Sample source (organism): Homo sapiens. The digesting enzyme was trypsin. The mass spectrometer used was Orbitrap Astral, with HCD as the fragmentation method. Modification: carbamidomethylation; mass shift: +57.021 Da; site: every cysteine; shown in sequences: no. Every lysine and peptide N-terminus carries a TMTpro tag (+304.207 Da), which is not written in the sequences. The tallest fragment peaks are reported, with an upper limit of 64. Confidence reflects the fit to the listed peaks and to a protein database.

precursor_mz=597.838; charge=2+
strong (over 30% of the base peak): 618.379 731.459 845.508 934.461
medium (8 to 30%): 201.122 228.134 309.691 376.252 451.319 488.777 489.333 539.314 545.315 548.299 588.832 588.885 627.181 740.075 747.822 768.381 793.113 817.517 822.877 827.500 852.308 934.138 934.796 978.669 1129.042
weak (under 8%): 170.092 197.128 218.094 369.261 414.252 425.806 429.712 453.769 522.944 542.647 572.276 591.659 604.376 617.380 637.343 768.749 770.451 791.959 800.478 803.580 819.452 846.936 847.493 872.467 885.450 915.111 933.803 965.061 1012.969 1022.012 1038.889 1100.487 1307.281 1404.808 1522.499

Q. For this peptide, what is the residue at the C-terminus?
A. S = serine.

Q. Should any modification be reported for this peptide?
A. Modifications to report: none.

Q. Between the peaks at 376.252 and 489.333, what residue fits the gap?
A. Observed 113.081, residue mass 113.084, matched to leucine or isoleucine (L/I).

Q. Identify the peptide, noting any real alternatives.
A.
1. ALELNMLS (confidence 95%)

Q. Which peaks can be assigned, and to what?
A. 376.252 is b1; 489.333 is b2; 618.379 is b3; 731.459 is b4; 845.508 is b5; 201.122 is y2-H2O; 827.500 is b5-H2O; 588.832 is parent-H2O++

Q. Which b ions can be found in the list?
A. b1, b2, b3, b4 and b5.

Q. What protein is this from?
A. Phosphoserine aminotransferase (PSAT1, Q9Y617), residues 324 to 331.